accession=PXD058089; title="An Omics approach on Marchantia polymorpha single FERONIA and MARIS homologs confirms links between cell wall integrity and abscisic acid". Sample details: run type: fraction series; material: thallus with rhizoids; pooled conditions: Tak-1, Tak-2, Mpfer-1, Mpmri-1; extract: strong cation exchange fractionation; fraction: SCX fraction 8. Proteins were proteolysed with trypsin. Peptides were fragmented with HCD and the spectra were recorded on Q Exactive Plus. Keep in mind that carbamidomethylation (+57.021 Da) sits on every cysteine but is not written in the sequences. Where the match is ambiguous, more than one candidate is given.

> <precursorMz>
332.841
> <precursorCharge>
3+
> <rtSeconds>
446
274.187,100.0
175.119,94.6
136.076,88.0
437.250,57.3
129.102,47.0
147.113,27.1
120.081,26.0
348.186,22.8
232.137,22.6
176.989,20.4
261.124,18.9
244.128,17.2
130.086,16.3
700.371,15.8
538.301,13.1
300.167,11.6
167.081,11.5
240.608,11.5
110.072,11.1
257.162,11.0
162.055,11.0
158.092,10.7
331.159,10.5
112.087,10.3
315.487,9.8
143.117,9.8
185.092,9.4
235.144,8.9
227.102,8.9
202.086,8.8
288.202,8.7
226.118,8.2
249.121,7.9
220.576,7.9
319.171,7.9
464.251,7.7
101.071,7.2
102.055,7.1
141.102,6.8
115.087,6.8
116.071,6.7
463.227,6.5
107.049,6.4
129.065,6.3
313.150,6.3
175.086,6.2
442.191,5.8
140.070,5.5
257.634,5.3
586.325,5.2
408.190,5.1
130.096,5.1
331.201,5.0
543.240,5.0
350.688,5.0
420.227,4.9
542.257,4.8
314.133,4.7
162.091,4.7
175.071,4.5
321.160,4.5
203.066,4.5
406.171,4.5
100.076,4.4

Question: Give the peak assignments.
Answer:
* 175.119 = y_1
* 274.187 = y_2
* 437.250 = y_3
* 538.301 = y_4
* 244.128 = b_2
* 331.159 = b_3
* 158.092 = y_1-17
* 257.162 = y_2-17
* 420.227 = y_3-17
* 226.118 = b_2-18
* 227.102 = b_2-17
* 313.150 = b_3-18
* 314.133 = b_3-17
* 442.191 = b_4-17
* 542.257 = b_5-18
* 543.240 = b_5-17
* 175.071 = internal DS-28
* 203.066 = internal DS
* 101.071 = immonium Q
* 112.087 = immonium R-17
* 136.076 = immonium Y

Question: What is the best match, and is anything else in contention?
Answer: KDSQTYVR (confidence 0.99)